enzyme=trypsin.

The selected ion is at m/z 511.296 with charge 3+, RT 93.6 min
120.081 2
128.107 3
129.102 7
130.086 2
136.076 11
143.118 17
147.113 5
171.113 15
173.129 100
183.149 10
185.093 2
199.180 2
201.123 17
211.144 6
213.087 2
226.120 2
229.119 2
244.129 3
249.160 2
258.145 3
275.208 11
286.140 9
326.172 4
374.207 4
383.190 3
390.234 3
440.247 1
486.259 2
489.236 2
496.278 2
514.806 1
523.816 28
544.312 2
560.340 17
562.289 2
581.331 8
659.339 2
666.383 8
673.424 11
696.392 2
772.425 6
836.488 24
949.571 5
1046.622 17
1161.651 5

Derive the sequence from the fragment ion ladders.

The precursor's neutral mass is 1530.866 Da, given m/z 511.296 and charge 3+.

The y ladder begins at 19.018 (water plus a proton) and is read from the C-terminus:
y1 147.113: +128.095 = K
y2 275.208: +128.095 = K
y3 390.234: +115.026 = D
y5 560.340: +170.106 = a gap that fits A + V, or G + L/I (order open)
y6 673.424: +113.084 = L/I
y7 836.488: +163.064 = Y
y8 949.571: +113.083 = L/I
y9 1046.622: +97.051 = P
y10 1161.651: +115.029 = D
From the last y ion to the whole peptide (MH+): 370.22 = residues not identified by this step

b series, N-terminal residue first, counted from a proton (1.007):
b2 201.123: +200.116 = a gap that fits L/I + S, or T + V (order open)
b3 258.145: +57.022 = G
b5 486.259: +228.114 = a gap that fits D + L/I, or E + V (order open)
b7 696.392: +210.133 = a gap that fits L/I + P (order open)

Across the two ladders, b 258.145 to the complement of y 1161.651: 113.08 = L/I

So far the sequence reads <gap 200.116>GLDPLYL<gap 170.106>DKK, with masses in place of the unread parts. Leu and Ile weigh the same, so both are written L.

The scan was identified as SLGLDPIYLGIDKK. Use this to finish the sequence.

SL accounts for the 200.116 gap (calc. 200.116).
GI accounts for the 170.106 gap (calc. 170.106).
The whole peptide comes to 1530.866 Da, against 1530.866 measured.

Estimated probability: 0.99
Fragment ions:
mz,ion
129.102,y1-H2O
130.086,y1-NH3
136.076,immonium Y
143.118,int LG-CO
147.113,y1
171.113,int LG
173.129,a2
183.149,int PI-CO
185.093,int DP-CO
201.123,b2
211.144,int PI
213.087,int DP
229.119,int LD
244.129,int DK
258.145,b3
275.208,y2
286.140,int GLD
326.172,int LDP
374.207,int PIY
383.190,int GLDP
390.234,y3
486.259,b5
489.236,int DPIY
514.806,y9-H2O^2+
523.816,y9^2+
544.312,int PIYLG
560.340,y5
581.331,y10^2+
666.383,y12^2+
673.424,y6
696.392,b7
836.488,y7
949.571,y8
1046.622,y9
1161.651,y10